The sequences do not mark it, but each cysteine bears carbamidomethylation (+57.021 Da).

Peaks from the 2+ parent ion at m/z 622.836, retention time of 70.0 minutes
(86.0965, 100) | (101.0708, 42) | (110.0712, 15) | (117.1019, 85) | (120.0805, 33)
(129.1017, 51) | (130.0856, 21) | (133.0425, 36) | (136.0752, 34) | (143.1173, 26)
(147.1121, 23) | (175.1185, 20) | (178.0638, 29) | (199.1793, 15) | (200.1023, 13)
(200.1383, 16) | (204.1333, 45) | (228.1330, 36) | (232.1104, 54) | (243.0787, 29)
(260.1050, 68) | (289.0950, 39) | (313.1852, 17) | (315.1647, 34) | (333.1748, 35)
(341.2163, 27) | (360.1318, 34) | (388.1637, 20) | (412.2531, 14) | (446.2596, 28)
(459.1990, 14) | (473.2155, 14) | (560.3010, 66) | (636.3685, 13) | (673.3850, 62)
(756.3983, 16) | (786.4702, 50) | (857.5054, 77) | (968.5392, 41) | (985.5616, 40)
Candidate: VCQALINIEGK
Confidence in the match: near certain
Chemical formula: C53H93N15O17S
Intensity explained: 78%
Bond coverage: 9 of 10
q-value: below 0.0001
Observed mass: 1243.657 Da
Labelled peaks: 86.0965 immonium L/I; 101.0708 immonium Q; 129.1017 y1-H2O; 130.0856 y1-NH3; 133.0425 immonium C(cam); 147.1121 y1; 200.1023 int QA; 200.1383 int IN-CO; 204.1333 y2; 228.1330 int IN; 232.1104 a2; 260.1050 b2; 289.0950 int CQ; 313.1852 int QAL; 315.1647 y3-H2O; 333.1748 y3; 341.2163 int LIN; 360.1318 int CQA; 388.1637 b3; 412.2531 int ALIN; 446.2596 y4; 459.1990 b4; 473.2155 int CQAL; 560.3010 y5; 673.3850 y6; 786.4702 y7; 857.5054 y8; 968.5392 y9-NH3; 985.5616 y9

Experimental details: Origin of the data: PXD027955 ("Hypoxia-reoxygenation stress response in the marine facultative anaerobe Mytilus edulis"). The sample originates from Mytilus edulis. Sample details: material: digestive gland mitochondria; extract: phosphoprotein enrichment; treatment: hypoxia-reoxygenation (10 min anoxia, 15 min reoxygenation). The protease here was trypsin. Spectrometer: Q Exactive.